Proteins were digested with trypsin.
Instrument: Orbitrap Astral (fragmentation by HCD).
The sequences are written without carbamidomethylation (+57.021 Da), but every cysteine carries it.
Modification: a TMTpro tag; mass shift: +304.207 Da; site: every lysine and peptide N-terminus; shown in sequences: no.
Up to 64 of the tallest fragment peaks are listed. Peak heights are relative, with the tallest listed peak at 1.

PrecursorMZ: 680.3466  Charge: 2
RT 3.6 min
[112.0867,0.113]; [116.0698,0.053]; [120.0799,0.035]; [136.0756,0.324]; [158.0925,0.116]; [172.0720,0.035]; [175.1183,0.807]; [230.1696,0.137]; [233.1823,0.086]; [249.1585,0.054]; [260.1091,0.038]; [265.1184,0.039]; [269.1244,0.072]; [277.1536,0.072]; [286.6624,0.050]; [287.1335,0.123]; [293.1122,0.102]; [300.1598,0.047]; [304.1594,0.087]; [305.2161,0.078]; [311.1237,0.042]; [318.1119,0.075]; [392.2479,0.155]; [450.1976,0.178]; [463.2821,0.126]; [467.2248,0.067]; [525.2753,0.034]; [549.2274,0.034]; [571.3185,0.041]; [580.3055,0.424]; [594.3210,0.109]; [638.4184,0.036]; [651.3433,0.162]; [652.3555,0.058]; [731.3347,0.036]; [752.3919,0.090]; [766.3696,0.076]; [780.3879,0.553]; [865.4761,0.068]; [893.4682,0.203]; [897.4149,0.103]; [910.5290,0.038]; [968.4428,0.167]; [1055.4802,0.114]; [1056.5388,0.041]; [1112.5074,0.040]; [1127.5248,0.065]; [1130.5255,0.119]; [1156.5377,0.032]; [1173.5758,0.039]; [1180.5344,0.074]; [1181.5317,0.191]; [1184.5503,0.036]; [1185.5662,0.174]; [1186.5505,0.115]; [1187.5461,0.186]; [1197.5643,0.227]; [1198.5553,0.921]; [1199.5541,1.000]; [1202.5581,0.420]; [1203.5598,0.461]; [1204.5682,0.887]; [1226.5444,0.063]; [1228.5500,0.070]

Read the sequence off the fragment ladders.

A neutral mass of 1358.679 Da follows from the precursor at m/z 680.3466 with charge 2+.

y ions, from the C-terminus, starting at water plus a proton (19.018):
y1 175.1183: +156.1005 = R
y2 304.1594: +129.0411 = E
y3 467.2248: +163.0654 = Y
y4 580.3055: +113.0807 = L/I
y ion 766.3696: +186.0641 = a gap, perhaps W, or A + D, or E + G
y ion 897.4149: +131.0453 = M
y ion 968.4428: +71.0279 = A
From: last y ion; to: whole peptide (MH+); difference: 391.24 = S with the terminal +304.21

Reading the b ions from the N-terminus, with a proton (1.007) as the start:
b1 392.2479: +391.2406 = S with the terminal +304.21
b2 463.2821: +71.0342 = A
b3 594.3210: +131.0389 = M
b4 651.3433: +57.0223 = G
b5 780.3879: +129.0446 = E
b6 893.4682: +113.0803 = L/I
b7 1056.5388: +163.0706 = Y
b8 1185.5662: +129.0274 = E
How far from the last b ion to MH+ minus water? 156.11 = R

Peptide match SAMGELYER; calc. mass 1358.682 Da. The masses do not tell L from I, so that choice is not read from the ladders.

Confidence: 0.99
What each peak is: 175.1183 (y(1)), 780.3879 (b(5)), 580.3055 (y(4)), 136.0756 (imm Y), 893.4682 (b(6)), 450.1976 (y(3)-NH3), 1185.5662 (b(8)), 968.4428 (y(8)), 651.3433 (b(4)), 392.2479 (b(1)), 463.2821 (b(2)), 287.1335 (y(2)-NH3), 158.0925 (y(1)-NH3), 112.0867 (imm R-NH3), 594.3210 (b(3)), 897.4149 (y(7)), 752.3919 (a(5)), 304.1594 (y(2)), 766.3696 (y(6)), 318.1119 (internal MGE), 865.4761 (a(6)), 467.2248 (y(3)), 1056.5388 (b(7))